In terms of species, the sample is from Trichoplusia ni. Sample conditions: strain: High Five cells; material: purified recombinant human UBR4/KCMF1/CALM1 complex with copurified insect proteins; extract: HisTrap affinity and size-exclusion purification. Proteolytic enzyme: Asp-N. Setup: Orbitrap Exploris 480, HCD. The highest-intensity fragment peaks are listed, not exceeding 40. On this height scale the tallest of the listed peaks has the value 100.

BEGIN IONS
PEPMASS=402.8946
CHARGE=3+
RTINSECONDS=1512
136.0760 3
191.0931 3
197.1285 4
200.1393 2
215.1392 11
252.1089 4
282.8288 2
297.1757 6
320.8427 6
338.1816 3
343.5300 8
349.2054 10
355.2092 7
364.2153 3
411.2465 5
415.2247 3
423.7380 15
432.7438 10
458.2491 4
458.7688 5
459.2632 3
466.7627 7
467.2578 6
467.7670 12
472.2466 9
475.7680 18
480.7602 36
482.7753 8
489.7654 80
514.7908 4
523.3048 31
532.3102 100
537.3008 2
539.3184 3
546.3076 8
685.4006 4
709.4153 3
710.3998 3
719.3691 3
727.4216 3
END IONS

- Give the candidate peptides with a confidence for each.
  EIARTRHNIP (prob. 99%)

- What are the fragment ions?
  215.14 is a2, 252.11 is internal HN, 355.21 is b6-H2O(2+), 364.22 is b6(2+), 423.74 is b7-H2O(2+), 432.74 is b7(2+), 480.76 is b8-H2O(2+), 482.78 is y8(2+), 489.77 is b8(2+), 537.30 is b9-H2O(2+), 539.32 is y9(2+), 546.31 is b9(2+), 709.42 is b6-H2O, 710.40 is b6-NH3, 727.42 is b6

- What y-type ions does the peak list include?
  y8 and y9.

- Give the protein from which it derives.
  Uncharacterized protein LOC113496765 (LOC113496765, A0A7E5VU75), residues 975 to 984.

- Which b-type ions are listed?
  b6, b7, b8 and b9.